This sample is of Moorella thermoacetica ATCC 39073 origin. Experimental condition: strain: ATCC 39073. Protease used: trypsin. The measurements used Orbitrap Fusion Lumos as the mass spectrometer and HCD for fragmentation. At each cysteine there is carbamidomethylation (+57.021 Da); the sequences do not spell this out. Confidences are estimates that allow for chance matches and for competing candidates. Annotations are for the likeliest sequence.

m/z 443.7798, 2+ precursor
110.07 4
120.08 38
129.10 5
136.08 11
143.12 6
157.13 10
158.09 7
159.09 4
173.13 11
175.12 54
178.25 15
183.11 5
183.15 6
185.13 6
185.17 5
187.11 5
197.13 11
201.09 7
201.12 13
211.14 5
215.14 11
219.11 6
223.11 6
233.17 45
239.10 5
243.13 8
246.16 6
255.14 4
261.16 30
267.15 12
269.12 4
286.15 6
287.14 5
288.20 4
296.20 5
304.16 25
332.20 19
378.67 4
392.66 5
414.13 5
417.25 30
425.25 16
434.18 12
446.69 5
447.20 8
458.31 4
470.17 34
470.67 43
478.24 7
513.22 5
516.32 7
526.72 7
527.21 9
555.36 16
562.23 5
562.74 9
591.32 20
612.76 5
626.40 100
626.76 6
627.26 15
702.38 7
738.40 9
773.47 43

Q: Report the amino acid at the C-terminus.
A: Arginine [R].

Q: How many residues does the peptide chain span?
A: 8 amino acid residues.

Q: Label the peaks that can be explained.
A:
| m/z | ion |
|---|---|
| 120.08 | imm F |
| 157.13 | internal-AL-CO |
| 158.09 | y1-NH3 |
| 175.12 | y1 |
| 183.15 | internal-LP-CO |
| 185.13 | internal-AL |
| 211.14 | internal-LP |
| 219.11 | internal-FA |
| 233.17 | a2 |
| 261.16 | b2 |
| 288.20 | y2 |
| 332.20 | b3 |
| 425.25 | y4-NH3 |
| 555.36 | y5 |
| 626.40 | y6 |
| 773.47 | y7 |

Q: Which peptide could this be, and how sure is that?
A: IFALPGLR (very high)

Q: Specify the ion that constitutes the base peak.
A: At m/z 626.40 the ion is y6, which denotes the last 6 residues (ALPGLR), charge 1+.

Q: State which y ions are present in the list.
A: y1, y2, y5, y6 and y7.

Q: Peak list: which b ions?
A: b2 and b3.

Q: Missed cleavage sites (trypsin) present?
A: It has none.